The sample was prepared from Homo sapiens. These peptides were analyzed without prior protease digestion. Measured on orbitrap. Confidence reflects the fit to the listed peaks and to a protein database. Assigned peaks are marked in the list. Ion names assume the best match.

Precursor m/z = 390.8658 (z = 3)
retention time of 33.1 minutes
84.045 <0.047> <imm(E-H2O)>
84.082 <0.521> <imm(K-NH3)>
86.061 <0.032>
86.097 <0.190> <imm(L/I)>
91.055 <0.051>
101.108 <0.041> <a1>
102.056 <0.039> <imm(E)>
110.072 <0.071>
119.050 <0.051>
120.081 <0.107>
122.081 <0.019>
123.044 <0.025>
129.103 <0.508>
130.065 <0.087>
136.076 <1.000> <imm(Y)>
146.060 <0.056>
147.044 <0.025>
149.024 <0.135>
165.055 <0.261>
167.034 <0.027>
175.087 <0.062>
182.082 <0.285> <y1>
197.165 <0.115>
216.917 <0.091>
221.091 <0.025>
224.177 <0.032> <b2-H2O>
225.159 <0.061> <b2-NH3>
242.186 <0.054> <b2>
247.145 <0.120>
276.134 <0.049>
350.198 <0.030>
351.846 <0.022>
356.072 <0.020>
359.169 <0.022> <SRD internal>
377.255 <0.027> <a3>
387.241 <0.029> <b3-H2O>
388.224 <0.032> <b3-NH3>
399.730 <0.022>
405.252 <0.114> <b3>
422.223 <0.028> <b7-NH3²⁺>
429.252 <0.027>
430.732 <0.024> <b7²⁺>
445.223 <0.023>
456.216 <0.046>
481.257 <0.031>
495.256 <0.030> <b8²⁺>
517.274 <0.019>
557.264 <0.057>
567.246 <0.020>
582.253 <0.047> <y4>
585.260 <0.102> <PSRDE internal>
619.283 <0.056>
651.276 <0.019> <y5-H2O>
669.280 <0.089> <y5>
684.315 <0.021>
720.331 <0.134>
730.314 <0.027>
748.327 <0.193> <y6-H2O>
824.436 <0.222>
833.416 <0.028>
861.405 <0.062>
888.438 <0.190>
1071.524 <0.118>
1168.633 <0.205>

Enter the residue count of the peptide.
9 residues in total.

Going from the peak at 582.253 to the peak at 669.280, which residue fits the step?
Here the gap is 87.027, a match for serine (S) with its residue mass of 87.032.

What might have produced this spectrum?
KIYPSRDEY
Match confidence: 0.99
Alternatives: none